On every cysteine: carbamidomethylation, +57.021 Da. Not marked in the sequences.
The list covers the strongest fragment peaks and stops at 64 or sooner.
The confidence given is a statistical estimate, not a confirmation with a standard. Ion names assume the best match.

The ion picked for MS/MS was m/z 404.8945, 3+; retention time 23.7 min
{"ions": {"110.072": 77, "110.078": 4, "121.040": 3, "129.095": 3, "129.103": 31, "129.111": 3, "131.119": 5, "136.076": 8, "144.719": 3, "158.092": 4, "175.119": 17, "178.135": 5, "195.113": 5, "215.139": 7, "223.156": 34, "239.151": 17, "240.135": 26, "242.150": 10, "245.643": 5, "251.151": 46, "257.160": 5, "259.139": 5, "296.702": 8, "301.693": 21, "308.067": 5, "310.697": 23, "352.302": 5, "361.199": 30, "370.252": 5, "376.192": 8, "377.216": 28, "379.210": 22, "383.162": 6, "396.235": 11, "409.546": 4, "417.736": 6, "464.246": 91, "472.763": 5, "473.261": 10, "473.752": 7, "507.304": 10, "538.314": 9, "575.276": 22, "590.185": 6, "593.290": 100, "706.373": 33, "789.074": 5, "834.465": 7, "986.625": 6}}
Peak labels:
m/z 110.072: immonium H
m/z 158.092: y1-NH3
m/z 175.119: y1
m/z 223.156: a2
m/z 242.150: int. LQ
m/z 245.643: b4-NH3 2+
m/z 251.151: b2
m/z 257.160: int. QK
m/z 259.139: y2-NH3
m/z 301.693: b5-H2O 2+
m/z 310.697: b5 2+
m/z 361.199: b3-H2O
m/z 377.216: y3
m/z 379.210: b3
m/z 417.736: y7 2+
m/z 464.246: y4
m/z 472.763: y8-H2O 2+
m/z 507.304: b4
m/z 538.314: y9 2+
m/z 575.276: y5-H2O
m/z 593.290: y5
m/z 706.373: y6
m/z 834.465: y7
Match: HLQKLESTTR
Match confidence: very strong
Other candidates: none
Molecular formula: C51H89N17O17
Theoretical neutral mass: 1211.6622 Da
Mass error: -0.5 ppm
Share of listed intensity explained: 75%
Cleavages seen: 8 of 9
From protein: RIB43A-like with coiled-coils protein 2 (RIBC2, Q9H4K1)
Species: Homo sapiens
Stretches of unproven order: none

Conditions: In terms of species, the sample is from Homo sapiens. The protein sample was treated with trypsin for digestion. Method used for fragmentation: HCD.